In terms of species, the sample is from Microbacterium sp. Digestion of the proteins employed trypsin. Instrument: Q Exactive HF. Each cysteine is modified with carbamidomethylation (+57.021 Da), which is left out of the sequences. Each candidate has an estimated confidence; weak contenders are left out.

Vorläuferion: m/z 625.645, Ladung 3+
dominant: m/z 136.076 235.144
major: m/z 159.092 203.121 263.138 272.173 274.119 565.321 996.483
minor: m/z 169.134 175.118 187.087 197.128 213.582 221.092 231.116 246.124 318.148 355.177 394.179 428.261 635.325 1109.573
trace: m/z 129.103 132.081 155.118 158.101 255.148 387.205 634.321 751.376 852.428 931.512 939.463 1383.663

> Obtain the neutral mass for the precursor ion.
Mass (neutral) 1873.913 Da, computed as (m/z − 1.00728) × 3.

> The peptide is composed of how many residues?
Length: 17 residues.

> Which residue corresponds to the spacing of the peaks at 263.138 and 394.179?
The residue matching the gap of 131.041 is methionine (M), residue mass 131.040.

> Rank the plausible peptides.
YVMVSWLGSTADHGVPR (99%)

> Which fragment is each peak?
136.08 is Imm-Y | 235.14 is a2 | 263.14 is b2 | 996.48 is y10 | 274.12 is internal SW | 159.09 is Imm-W | 203.12 is internal VM-CO | 565.32 is y5 | 272.17 is y2 | 197.13 is internal VP | 246.12 is internal SW-CO | 1109.57 is y11 | 231.12 is internal VM | 318.15 is internal MVS | 428.26 is y4 | 394.18 is b3 | 169.13 is internal VP-CO | 175.12 is y1 | 852.43 is y8 | 387.21 is internal SWL | 255.15 is y2-NH3 | 751.38 is y7 | 939.46 is y9

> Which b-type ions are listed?
b2 and b3.